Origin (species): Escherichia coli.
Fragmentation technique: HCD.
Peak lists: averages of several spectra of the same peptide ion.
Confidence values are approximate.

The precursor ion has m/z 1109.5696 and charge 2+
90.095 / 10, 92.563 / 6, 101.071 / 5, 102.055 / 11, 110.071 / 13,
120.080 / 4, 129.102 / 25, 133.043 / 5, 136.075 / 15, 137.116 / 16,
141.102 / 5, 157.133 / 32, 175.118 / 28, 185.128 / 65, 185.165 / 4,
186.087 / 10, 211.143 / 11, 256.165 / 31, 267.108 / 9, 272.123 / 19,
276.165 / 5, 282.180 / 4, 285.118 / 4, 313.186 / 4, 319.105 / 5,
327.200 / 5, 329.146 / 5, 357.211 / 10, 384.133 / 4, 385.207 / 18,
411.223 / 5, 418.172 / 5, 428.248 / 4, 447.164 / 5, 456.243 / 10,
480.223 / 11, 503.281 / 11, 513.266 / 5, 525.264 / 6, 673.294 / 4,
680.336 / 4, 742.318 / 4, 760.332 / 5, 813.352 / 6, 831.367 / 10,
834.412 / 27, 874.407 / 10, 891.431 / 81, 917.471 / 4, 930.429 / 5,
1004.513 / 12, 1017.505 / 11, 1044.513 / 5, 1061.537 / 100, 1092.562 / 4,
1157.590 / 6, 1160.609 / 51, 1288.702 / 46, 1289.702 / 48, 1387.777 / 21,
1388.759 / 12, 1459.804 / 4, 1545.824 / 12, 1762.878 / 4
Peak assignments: 175.118 = y(1)+ +R, 276.165 = y(2)+ +T, 480.223 = y(4)+ +CT, 680.336 = y(6)+ +SI, 834.412 = y(8)+ +PG, 891.431 = y(9)+ +G, 1004.513 = y(10)+ +I, 1061.537 = y(11)+ +G, 1160.609 = y(12)+ +V, 1288.702 = y(13)+ +K, 1387.777 = y(14)+ +V, 1545.824 = y(16)+ +SA, 1762.878 = y(18)+ +GC(cam), 917.471 = y(19)++ +A, 1017.505 = y(21)++ +AE, 185.128 = b(2)+ +AL, 256.165 = b(3)+ +A, 385.207 = b(4)+ +E, 456.243 = b(5)+ +A, 513.266 = b(6)+ +G, 673.294 = b(7)+ +C(cam), 760.332 = b(8)+ +S, 831.367 = b(9)+ +A, 930.429 = b(10)+ +V, 1157.590 = b(12)+ +KV, 874.407 = y(9)-NH3+, 1044.513 = y(11)-NH3+, 742.318 = b(8)-H2O+, 813.352 = b(9)-H2O+, 157.133 = a(2)+, 357.211 = a(4)+, 428.248 = a(5)+, 272.123 = int AEA, 319.105 = int C(cam)SA, 327.200 = int VGIG, 329.146 = int AEAG, 418.172 = int C(cam)SAV, 102.055 = imm. E, 133.043 = imm. C(cam), 1289.702 = y(13)+ 13C, 1388.759 = y(14)+ 13C
Likeliest peptide: ALAEAGC(cam)SAVKVGIGPGSICTTR
Confidence: 0.99
Modifications: carbamidomethylation on C7 | Chemical formula: C92H160N28O31S2 | Calculated mass: 2217.1246 Da | Protein: Inosine-5'-monophosphate dehydrogenase (guaB, P0ADG7) | Protein positions: 286-308